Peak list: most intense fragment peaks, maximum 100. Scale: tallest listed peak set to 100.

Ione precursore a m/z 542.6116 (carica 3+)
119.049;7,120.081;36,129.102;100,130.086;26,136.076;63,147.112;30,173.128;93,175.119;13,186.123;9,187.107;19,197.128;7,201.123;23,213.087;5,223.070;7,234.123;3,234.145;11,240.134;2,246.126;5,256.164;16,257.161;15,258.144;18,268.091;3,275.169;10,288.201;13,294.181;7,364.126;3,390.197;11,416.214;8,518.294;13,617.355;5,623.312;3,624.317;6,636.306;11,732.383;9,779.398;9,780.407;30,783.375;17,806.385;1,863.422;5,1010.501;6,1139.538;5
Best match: SLTGKEFMDVKDQK (99%)
PTMs: none; Theoretical neutral mass: 1624.8131 Da; Bond coverage: 10 of 13; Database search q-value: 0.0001; Observed mass: 1624.813 Da
Peak assignments: 129.10: y1-H2O, 173.13: a2, 120.08: imm. F, 147.11: y1, 130.09: y1-NH3, 201.12: b2, 258.14: y2-NH3, 257.16: y2-H2O, 518.29: y4, 390.20: y3, 275.17: y2, 186.12: int GK, 732.38: y6, 416.21: int TGKE, 1010.50: y8, 617.36: y5, 863.42: y7, 1139.54: y9

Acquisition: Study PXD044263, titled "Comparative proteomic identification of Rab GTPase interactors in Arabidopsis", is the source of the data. Taxonomy: Arabidopsis thaliana. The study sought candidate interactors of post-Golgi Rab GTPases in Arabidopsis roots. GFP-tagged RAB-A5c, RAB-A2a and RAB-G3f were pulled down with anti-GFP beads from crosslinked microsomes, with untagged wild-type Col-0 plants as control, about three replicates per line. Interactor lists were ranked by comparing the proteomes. The sample: strain: Col-0; material: roots; treatment: naphthyl acetic acid; dose: 5 µM; time: 3 days after treatment (17 days growth); medium: 0.3x Murashige and Skoog, 1% sucrose, liquid; extract: anti-GFP co-immunoprecipitation of crosslinked microsomes. Digested with trypsin. Spectra from Q Exactive.